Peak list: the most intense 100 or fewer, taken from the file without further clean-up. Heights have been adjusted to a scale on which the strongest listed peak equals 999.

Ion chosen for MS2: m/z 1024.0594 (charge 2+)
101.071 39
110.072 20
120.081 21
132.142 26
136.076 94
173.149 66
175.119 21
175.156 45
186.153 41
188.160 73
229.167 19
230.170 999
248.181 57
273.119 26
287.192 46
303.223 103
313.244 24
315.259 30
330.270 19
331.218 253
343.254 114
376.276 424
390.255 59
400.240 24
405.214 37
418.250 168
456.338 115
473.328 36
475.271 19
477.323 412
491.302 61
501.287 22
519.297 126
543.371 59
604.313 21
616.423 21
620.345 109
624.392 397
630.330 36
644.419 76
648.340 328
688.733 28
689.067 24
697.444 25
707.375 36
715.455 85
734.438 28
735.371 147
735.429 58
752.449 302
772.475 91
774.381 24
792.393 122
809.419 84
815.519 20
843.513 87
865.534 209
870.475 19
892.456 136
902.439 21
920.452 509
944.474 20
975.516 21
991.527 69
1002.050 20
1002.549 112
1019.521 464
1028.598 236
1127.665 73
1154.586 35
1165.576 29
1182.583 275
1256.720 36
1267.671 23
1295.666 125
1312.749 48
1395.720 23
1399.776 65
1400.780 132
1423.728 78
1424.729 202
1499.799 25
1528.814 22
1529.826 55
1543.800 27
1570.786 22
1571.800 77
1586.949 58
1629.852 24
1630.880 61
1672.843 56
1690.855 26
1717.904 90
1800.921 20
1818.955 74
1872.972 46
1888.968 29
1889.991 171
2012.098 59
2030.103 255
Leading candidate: [+229.1629]-TSTESGQVYLQFTK[+229.1629] (very high, 99%)
PTMs: a TMT 6/10/11-plex tag on the N-terminus and a TMT 6/10/11-plex tag on K14; Chemical formula: C86[13C]8H149N19[15N]2O29; Theoretical neutral mass: 2046.1039 Da; Precursor error: +0.2 ppm; Share of listed intensity explained: 68%; Bonds covered: 13 of 13; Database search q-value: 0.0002; Measured neutral mass: 2046.104 Da; Order not shown by the fragments: none
Ion assignments: 376.276 [y1+], 477.323 [y2+], 624.392 [y3+], 752.449 [y4+], 865.534 [y5+], 1028.598 [y6+], 1127.665 [y7+], 1312.749 [y9+], 1399.776 [y10+], 1528.814 [y11+], 331.218 [b1+], 418.250 [b2+], 519.297 [b3+], 648.340 [b4+], 735.371 [b5+], 792.393 [b6+], 920.452 [b7+], 1019.521 [b8+], 1182.583 [b9+], 1295.666 [b10+], 1423.728 [b11+], 1570.786 [b12+], 734.438 [y4-H2O+], 735.429 [y4-NH3+], 400.240 [b2-H2O+], 501.287 [b3-H2O+], 630.330 [b4-H2O+], 774.381 [b6-H2O+], 902.439 [b7-H2O+], 303.223 [a1+], 390.255 [a2+], 491.302 [a3+], 620.345 [a4+], 707.375 [a5+], 892.456 [a7+], 991.527 [a8+], 1154.586 [a9+], 1267.671 [a10+], 273.119 [internal-SGQ], 405.214 [internal-YLQ], 101.071 [Q immonium], 120.081 [F immonium], 136.076 [Y immonium], 230.170 [tag ion]

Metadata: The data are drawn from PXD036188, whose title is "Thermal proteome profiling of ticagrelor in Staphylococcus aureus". Sample organism: Staphylococcus aureus. Proteins were subjected to digestion with trypsin. Recorded on Q Exactive.